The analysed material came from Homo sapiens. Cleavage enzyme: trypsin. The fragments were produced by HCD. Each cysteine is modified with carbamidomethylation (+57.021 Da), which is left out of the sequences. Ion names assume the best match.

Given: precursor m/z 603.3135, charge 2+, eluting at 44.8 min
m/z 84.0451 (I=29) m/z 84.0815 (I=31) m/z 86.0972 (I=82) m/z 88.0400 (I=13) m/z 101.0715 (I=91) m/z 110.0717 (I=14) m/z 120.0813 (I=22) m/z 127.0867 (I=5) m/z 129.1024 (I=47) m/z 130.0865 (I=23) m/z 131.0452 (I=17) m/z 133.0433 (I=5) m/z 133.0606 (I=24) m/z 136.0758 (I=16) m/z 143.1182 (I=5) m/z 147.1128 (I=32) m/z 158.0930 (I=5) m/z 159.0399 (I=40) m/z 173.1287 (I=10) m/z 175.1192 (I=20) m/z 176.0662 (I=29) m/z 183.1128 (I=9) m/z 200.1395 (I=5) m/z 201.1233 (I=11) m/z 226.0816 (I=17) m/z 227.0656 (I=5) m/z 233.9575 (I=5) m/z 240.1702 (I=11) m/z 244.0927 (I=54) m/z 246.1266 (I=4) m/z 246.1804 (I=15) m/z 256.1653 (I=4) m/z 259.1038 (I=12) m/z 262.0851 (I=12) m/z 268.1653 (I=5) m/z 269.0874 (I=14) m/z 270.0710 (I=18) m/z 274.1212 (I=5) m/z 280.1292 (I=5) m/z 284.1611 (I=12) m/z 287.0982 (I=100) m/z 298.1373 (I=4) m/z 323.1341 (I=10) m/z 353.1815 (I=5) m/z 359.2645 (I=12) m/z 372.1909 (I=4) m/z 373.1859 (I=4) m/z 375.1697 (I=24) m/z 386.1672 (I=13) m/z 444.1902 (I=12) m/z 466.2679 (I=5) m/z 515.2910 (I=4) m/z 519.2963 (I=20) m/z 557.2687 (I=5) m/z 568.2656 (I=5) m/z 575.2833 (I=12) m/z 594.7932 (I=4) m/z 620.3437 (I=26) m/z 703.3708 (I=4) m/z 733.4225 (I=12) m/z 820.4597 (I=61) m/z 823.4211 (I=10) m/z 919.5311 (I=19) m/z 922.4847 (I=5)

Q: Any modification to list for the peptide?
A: Yes, namely carbamylation on the N-terminus and deamidation on N1.

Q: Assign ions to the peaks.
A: 147.1128 y1; 246.1804 y2; 359.2645 y3; 519.2963 y4; 620.3437 y5; 733.4225 y6; 820.4597 y7; 919.5311 y8; 159.0399 b1; 287.0982 b2; 386.1672 b3; 129.1024 y1-H2O; 130.0865 y1-NH3; 515.2910 y9-H2O++; 269.0874 b2-H2O; 270.0710 b2-NH3; 131.0452 a1; 259.1038 a2; 173.1287 int(SL-CO); 183.1128 int(SL-H2O); 201.1233 int(SL); 246.1266 int(CL-CO); 262.0851 int(TC); 274.1212 int(CL); 375.1697 int(LTC); 84.0451 immonium Q-NH3; 84.0815 immonium K-NH3; 86.0972 immonium L/I; 101.0715 immonium Q; 133.0433 immonium C(cam)

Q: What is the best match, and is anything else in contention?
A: [Carbamyl]-N[Deamidated]QVSLTCLVK
Posterior probability: 95%